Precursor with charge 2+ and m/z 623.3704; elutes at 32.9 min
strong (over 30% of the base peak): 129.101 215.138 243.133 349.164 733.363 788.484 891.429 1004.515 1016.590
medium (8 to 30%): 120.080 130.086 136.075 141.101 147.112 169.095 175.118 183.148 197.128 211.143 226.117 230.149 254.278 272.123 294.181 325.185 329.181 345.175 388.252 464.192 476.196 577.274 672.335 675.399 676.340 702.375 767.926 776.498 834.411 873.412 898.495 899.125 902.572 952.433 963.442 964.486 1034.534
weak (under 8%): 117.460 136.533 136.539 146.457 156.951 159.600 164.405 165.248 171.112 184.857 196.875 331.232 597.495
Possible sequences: {"TKDILSSLGAIK": "99%"}
PTMs: none
Chemical formula: C55H100N14O18
Share of listed intensity explained: 23%
Cleavages seen: 7 of 11
Protein's organism: Flavobacterium johnsoniae
Precursor neutral mass: 1244.726 Da
Order not fixed by the main ion series: T1-K2, S6-L8, A10-I11
Assignments:
m/z 129.101: y1-H2O
m/z 130.086: y1-NH3
m/z 147.112: y1
m/z 230.149: b2
m/z 331.232: y3
m/z 345.175: b3
m/z 388.252: y4
m/z 675.399: y7
m/z 788.484: y8
m/z 1016.590: y10

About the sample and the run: Sample: Flavobacterium johnsoniae UW101. The study characterises the O-glycoproteome of the gliding Bacteroidota bacterium Flavobacterium johnsoniae, identifying glycosylation sites and the major glycan structure. Cells were fractionated into membrane (cell envelope), soluble and culture fluid fractions. Each fraction was separated by SDS-PAGE into 12 bands and analysed. Sample details: strain: UW101; material: soluble fraction; extract: SDS-PAGE gel bands, trypsin digest. Proteins were cut into peptides with trypsin. Instrument | Orbitrap Fusion Lumos.